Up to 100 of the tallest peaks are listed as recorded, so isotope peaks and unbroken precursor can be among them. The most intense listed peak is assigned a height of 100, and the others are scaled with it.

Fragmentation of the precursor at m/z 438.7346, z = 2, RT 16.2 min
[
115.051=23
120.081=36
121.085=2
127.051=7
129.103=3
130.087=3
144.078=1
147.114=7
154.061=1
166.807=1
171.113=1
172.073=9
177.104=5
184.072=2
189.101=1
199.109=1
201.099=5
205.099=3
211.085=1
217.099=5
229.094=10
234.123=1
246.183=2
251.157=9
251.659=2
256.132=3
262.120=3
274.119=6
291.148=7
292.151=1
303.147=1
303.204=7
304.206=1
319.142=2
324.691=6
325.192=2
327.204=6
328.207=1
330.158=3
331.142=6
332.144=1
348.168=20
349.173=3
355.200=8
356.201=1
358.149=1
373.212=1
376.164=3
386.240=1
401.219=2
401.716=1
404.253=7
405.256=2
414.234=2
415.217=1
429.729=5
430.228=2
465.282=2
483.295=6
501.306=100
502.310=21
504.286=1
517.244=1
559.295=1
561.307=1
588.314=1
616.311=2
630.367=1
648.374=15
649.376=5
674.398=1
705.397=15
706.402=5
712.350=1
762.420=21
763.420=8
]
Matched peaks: y1 +K at 147.11; y2 +V at 246.18; y3 +G at 303.20; y4 +T at 404.25; y5 +P at 501.31; y5^2 at 251.16; y6 +F at 648.37; y6^2 at 324.69; y7 +G at 705.40; y8 +G at 762.42; b2 +GG at 115.05; b3 +G at 172.07; b4 +G at 229.09; b5 +F at 376.16; y1-H2O at 129.10; y1-NH3 at 130.09; y4-H2O at 386.24; y5-H2O at 483.30; y6-H2O at 630.37; y9-H2O^2 at 401.22; b3-H2O at 154.06; b4-H2O at 211.09; b5-H2O at 358.15; b9-H2O at 712.35; a3 at 144.08; a4 at 201.10; a5 at 348.17; parent-H2O^2 at 429.73; int(PT-CO) at 171.11; int(GF-CO) at 177.10; int(PT) at 199.11; int(GF) at 205.10; int(PTG) at 256.13; int(GGF) at 262.12; int(GGGF) at 319.14; int(PTGV) at 355.20; imm. F at 120.08; imm. F isotope at 121.09; y5^2 isotope at 251.66; y3 isotope at 304.21; y6^2 isotope at 325.19; a5 isotope at 349.17; int(PTGV) isotope at 356.20; y4 isotope at 405.26; parent-H2O^2 isotope at 430.23; y5 isotope at 502.31; y6 isotope at 649.38; y7 isotope at 706.40; y8 isotope at 763.42
Interpretation: GGGGFPTGVK (99%)
Cleavages seen: 8 of 9 | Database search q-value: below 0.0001 | Measured neutral mass: 875.455 Da | Residues the ladder does not order: none

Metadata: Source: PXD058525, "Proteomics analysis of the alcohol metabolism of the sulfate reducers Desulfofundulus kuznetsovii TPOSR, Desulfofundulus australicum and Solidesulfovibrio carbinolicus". The peptides result from digestion with trypsin. Instrument used: Orbitrap Exploris 480. Fragmentation used: HCD.